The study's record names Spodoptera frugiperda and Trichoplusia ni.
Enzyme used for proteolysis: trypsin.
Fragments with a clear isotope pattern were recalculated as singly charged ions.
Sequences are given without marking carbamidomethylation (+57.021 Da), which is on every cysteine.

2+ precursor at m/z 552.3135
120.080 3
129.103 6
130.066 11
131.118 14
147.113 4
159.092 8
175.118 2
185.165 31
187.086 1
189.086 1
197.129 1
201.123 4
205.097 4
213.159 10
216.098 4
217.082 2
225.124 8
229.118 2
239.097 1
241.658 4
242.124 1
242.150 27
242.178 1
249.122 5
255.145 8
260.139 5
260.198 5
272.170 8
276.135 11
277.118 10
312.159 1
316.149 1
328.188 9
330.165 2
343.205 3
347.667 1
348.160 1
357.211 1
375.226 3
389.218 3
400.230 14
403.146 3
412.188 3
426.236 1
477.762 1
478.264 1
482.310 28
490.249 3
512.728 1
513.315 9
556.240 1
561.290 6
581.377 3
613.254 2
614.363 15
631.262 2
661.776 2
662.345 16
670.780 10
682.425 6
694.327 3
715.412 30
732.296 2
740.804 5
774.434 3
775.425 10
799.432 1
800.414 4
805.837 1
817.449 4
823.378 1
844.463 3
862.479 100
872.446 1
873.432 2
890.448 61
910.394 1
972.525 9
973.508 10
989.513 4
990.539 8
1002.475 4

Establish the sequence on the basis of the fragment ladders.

The neutral mass calculated from the precursor m/z 552.3135 and charge 2+ is 1102.612 Da.

Stepping through the y ions from the C-terminus, beginning from water plus a proton (19.018):
y1 175.118: +156.100 = R
y2 272.170: +97.052 = P
y3 343.205: +71.035 = A
y4 400.230: +57.025 = G
y5 513.315: +113.085 = L/I
y6 614.363: +101.048 = T
y7 715.412: +101.049 = T
y8 862.479: +147.067 = F
y9 990.539: +128.060 = Q
Taking the last y ion from MH+ leaves 113.08 = L/I

The b series is read from the N-terminus and starts from a proton (1.007):
b2 242.150: +241.143 = a mass that would fit L/I + Q
b3 389.218: +147.068 = F

The peptide matched here is LQFTTIGAPR; its mass is calculated as 1102.613 Da. The steps do not tell L from I, so the letters chosen there are not shown by the ladders.

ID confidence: 99%
Explained peaks: Imm-F (120.080); y1+ (175.118); b2-NH3+ (225.124); b2+ (242.150); internal-FT (249.122); y2-NH3+ (255.145); y2+ (272.170); internal-QF (276.135); y3+ (343.205); b3+ (389.218); y4+ (400.230); y5+ (513.315); y6+ (614.363); y7+ (715.412); y8-H2O+ (844.463); y8+ (862.479); y9-H2O+ (972.525); y9-NH3+ (973.508); y9+ (990.539)